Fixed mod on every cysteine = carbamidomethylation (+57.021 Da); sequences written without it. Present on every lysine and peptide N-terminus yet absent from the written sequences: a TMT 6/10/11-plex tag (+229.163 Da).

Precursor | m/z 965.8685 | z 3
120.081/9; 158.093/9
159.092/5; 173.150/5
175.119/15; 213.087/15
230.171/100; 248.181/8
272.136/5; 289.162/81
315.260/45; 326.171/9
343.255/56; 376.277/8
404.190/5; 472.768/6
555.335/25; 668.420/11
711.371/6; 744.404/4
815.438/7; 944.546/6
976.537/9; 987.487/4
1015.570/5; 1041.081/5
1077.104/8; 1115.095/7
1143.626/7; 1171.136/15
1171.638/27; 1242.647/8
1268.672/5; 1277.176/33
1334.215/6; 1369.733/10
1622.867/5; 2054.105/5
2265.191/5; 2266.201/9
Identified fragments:
175.119,y1 +R
289.162,y3 +GG
404.190,y4 +D
744.404,y7 +LQV
815.438,y8 +A
1242.647,y12
976.537,y19²⁺
1171.136,y22²⁺ +IFE
1277.176,y24²⁺ +PD
343.255,b1 +L
555.335,b3 +PD
668.420,b4 +I
1015.570,b7 +FEA
1143.626,b8 +Q
1041.081,b17²⁺
158.093,y1-NH3
272.136,y3-NH3
1622.867,y16-NH3
1268.672,y24-NH3²⁺
315.260,a1
213.087,int. PD
326.171,int. PDI
120.081,imm(F)
230.171,whole tag
1171.638,y22²⁺ 13C
Best hit: LPDIFEAQIAGLRGQLEALQVDGGR [almost certain]
Modifications: only the fixed ones
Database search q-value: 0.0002
Protein's organism: Homo sapiens
Observed mass: 2894.584 Da

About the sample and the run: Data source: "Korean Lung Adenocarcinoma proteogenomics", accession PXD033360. This sample is of Homo sapiens origin. The sample: material: lung tissue; clinical group: never-smoker lung adenocarcinoma without EGFR or ALK alteration; extract: tryptic peptides, high-pH reversed-phase fraction, global proteome; fraction: 19. Proteolysis was carried out with trypsin. Measured on Q Exactive (HCD).